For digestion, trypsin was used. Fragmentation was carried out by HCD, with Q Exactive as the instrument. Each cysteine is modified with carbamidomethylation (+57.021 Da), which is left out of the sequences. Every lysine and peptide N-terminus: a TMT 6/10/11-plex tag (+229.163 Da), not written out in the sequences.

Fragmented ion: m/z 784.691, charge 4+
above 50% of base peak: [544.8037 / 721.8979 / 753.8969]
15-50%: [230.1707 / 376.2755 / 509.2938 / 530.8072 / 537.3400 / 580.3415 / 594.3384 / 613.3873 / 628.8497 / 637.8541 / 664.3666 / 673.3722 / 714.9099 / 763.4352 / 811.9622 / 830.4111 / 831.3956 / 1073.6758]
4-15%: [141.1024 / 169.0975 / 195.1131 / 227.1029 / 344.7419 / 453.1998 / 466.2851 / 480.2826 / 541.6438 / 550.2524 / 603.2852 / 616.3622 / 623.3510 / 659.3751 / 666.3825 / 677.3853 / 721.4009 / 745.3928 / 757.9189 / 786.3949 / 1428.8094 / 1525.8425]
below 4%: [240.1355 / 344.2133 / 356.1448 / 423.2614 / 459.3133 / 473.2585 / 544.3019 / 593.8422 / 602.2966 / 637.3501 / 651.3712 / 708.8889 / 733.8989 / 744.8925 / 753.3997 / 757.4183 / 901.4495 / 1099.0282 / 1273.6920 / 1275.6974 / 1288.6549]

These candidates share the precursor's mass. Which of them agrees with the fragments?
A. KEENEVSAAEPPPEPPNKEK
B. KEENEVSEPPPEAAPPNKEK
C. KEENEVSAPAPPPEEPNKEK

KEENEVSAPAPPPEEPNKEK, candidate C. Totals of matched b and y ions: 11 for A, 8 for B and 18 for C.

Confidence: 99%
Fragment assignments: 141.1024 [internal AP-CO], 169.0975 [internal AP], 195.1131 [internal PP], 227.1029 [internal PE], 230.1707 [whole tag], 240.1355 [internal APA], 356.1448 [internal PEE], 376.2755 [y1], 423.2614 [b3++], 453.1998 [internal PPEE], 480.2826 [b4++], 509.2938 [y9+++], 537.3400 [y5++], 541.6438 [y10+++], 544.8037 [b5++], 550.2524 [internal PPPEE], 594.3384 [b6++], 628.8497 [b7-H2O++], 637.8541 [b7++], 664.3666 [b8-H2O++], 666.3825 [y7++], 673.3722 [b8++], 714.9099 [y8++], 721.8979 [b9++], 757.4183 [b10++], 763.4352 [y9++], 811.9622 [y10++], 1073.6758 [y5], 1428.8094 [y8]